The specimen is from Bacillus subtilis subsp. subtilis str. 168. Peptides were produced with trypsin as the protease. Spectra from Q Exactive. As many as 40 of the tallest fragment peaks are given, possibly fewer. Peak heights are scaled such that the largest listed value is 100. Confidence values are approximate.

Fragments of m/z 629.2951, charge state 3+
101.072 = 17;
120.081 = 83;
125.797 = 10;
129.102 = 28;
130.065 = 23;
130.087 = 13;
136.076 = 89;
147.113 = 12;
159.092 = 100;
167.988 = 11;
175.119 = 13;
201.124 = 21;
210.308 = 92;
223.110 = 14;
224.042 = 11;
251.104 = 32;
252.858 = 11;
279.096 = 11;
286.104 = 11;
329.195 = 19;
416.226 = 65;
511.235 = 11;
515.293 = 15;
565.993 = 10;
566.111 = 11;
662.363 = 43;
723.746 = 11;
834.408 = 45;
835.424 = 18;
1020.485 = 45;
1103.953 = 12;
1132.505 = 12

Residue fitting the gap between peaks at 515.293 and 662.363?
The interval measures 147.070 and matches phenylalanine (F), residue mass 147.068.

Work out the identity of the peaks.
175.119 = y1 +R, 329.195 = y3 +GP, 416.226 = y4 +S, 515.293 = y5 +V, 662.363 = y6 +F, 834.408 = y8 +GD, 1020.485 = y9 +W, 251.104 = b2 +YS, 223.110 = a2, 201.124 = int SI, 101.072 = Imm-Q, 120.081 = Imm-F, 136.076 = Imm-Y, 159.092 = Imm-W

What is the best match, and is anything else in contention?
#1 YSISDTAQWGDFVSGPR, probability 0.99

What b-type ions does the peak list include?
b2.